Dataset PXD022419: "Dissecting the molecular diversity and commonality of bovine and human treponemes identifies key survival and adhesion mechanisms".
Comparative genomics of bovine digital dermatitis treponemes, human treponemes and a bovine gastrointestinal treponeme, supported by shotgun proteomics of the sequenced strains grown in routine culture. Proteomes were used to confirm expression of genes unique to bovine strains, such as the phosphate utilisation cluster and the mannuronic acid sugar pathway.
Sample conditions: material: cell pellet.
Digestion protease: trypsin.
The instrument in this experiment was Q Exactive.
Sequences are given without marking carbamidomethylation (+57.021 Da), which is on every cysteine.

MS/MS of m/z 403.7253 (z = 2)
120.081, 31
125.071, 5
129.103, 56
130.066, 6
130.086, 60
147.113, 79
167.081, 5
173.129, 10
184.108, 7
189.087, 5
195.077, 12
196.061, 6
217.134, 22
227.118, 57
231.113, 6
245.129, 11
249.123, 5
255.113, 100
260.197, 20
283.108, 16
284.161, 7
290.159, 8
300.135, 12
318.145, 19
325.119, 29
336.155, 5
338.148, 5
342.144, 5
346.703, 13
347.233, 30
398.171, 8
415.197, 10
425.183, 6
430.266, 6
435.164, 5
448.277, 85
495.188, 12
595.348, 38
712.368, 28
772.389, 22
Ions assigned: 147.11 [y1], 260.20 [y2], 347.23 [y3], 448.28 [y4], 595.35 [y5], 346.70 [y6²⁺], 129.10 [y1-H2O], 130.09 [y1-NH3], 430.27 [y4-H2O], 195.08 [b2-NH3], 342.14 [b3-NH3], 184.11 [a2], 189.09 [int(TS)], 217.13 [int(PF-CO)], 231.11 [int(FT-H2O)], 245.13 [int(PF)], 249.12 [int(FT)], 318.15 [int(FTS-H2O)], 336.16 [int(FTS)], 120.08 [Imm-F]
Assignment: NPFTSIK (99%)
Calculated monoisotopic mass: 805.4334 Da
Error: +3.3 ppm
Matched intensity: 59%
Observed mass: 805.436 Da
Order taken from the database: none